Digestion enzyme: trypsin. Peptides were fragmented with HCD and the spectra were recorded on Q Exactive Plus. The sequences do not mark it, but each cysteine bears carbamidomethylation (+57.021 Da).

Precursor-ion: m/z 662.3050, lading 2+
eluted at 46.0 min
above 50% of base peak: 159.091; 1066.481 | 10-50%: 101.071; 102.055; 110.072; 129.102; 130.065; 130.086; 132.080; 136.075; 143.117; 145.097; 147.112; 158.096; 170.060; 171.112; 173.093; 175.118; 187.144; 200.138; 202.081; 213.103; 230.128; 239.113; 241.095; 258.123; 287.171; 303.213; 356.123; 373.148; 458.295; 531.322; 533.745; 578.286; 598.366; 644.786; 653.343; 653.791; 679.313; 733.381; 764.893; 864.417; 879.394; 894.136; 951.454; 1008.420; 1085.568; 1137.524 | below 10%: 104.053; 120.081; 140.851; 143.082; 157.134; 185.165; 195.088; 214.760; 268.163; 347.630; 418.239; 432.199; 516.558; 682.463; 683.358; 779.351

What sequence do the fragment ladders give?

A neutral mass of 1322.595 Da follows from the precursor at m/z 662.3050 with charge 2+.

The y ladder begins at 19.018 (water plus a proton) and is read from the C-terminus:
y1 147.112: +128.094 = K
y2 303.213: +156.101 = R
y3 418.239: +115.026 = D
y4 531.322: +113.083 = L/I
y6 733.381: +202.059 = a gap consistent with A + M, or D + S
y7 864.417: +131.036 = M
y8 951.454: +87.037 = S
y9 1066.481: +115.027 = D
y10 1137.524: +71.043 = A
MH+ minus the last y ion: 186.08 = W

From a start of one proton (1.007), the b ions read from the N-terminal end:
b2 258.123: +257.116 = a gap consistent with A + W, or E + Q
b3 373.148: +115.025 = D

What the steps support is WADSM{202.059}LDRK; they leave the rest open. I and L are not distinguished.

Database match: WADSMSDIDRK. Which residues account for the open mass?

Gap 202.059 -> SD (202.059)
Calculated mass 1322.593 Da; observed 1322.595 Da.

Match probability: 0.99
Annotated peaks: {"159.09": "imm W", "1066.48": "y9", "951.45": "y8", "129.10": "y1-H2O", "230.13": "a2", "733.38": "y6", "1137.52": "y10", "864.42": "y7", "653.79": "p-NH3^2+", "258.12": "b2", "147.11": "y1", "533.75": "y9^2+", "303.21": "y2", "531.32": "y4", "130.09": "y1-NH3", "373.15": "b3", "104.05": "imm M", "418.24": "y3"}